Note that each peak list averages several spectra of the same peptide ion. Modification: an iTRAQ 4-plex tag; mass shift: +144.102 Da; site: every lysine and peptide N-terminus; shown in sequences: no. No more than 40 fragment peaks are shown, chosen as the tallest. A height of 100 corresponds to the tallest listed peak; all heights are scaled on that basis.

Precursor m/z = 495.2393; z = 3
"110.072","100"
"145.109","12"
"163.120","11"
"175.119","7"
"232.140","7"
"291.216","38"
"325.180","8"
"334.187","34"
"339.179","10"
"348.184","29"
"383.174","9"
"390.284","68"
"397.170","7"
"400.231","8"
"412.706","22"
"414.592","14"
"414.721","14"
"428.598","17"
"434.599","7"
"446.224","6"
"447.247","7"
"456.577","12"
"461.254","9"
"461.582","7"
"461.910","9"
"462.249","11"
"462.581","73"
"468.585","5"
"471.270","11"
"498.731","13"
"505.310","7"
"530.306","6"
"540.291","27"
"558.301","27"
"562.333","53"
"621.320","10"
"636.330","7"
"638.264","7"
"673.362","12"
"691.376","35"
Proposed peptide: SVS[Phospho]ASHEGDVK (very likely, 85%); or S[Phospho]VSASHEGDVK (long shot, 10%)
Mods: phosphorylation on S3
Calculated monoisotopic mass: 1482.6959 Da
Matched intensity: 70%
Order not fixed by the main ion series: V2-S5
Fragment assignments (top candidate):
110.072: immonium H
462.581: p-H3PO4^3
390.284: y2
562.333: y4
291.216: y1
691.376: y5
348.184: b6-H3PO4^2
558.301: b5-H3PO4
412.706: b7-H3PO4^2
414.721: y6^2
498.731: b9-H3PO4^2
145.109: tag ion
673.362: y5-H2O
471.270: b4-H3PO4
400.231: b3-H3PO4
638.264: b5-H2O
232.140: b1
397.170: b6^2
505.310: y3

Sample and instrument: Taxonomy: Mus musculus. Fragmentation technique: HCD.